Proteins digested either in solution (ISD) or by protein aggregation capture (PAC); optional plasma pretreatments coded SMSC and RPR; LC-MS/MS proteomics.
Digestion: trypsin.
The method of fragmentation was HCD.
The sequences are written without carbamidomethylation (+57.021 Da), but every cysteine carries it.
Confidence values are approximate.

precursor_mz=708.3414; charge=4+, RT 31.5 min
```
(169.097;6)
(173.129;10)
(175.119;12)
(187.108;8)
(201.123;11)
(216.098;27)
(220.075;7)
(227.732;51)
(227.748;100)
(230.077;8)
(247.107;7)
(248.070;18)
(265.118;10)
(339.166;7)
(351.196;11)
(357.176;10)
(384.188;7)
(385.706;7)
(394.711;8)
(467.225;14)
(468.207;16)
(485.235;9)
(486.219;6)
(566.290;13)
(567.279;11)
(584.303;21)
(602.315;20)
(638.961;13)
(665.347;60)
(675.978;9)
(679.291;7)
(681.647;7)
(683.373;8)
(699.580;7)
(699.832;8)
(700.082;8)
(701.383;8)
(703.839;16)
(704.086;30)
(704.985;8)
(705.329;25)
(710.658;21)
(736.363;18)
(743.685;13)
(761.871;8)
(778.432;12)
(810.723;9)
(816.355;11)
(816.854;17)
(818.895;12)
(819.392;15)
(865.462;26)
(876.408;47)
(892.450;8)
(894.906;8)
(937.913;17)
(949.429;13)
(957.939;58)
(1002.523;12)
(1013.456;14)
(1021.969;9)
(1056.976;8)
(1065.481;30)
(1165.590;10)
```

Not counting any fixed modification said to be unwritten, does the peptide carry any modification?
No, none to report.

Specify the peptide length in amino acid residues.
24 amino acid residues.

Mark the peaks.
y1+ +R	175.119
y5+	665.347
y6+ +L	778.432
y7+ +S	865.462
y8+ +H	1002.523
y9+ +Y	1165.590
y11++ +ED	705.329
y12++ +L	761.871
y13++ +N	818.895
y14++ +D	876.408
y15++ +Y	957.939
y15+++	638.961
y16++ +Q	1021.969
y16+++	681.647
y17++ +S	1065.481
y17+++	710.658
y18+++ +V	743.685
b2+ +QS	216.098
b6+	602.315
b7+ +V	701.383
y15-NH3++	949.429
y16-NH3++	1013.456
y17-NH3++	1056.976
b4-H2O+	384.188
b5-H2O+	485.235
b5-NH3+	486.219
b6-H2O+	584.303
b7-H2O+	683.373
prec-H2O++++	703.839
prec-NH3++++	704.086
internal SV-H2O	169.097
internal VT-CO	173.129
internal SV	187.108
internal VT	201.123
internal DN	230.077
internal NLE-H2O	339.166
internal NLE	357.176
y13++ M+1	819.392

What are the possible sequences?
QSSVTVVSQYDNLEDYHSLPQHQR (99%)

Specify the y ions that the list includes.
y1, y5, y6, y7, y8, y9, y11, y12, y13, y14, y15, y16, y17 and y18.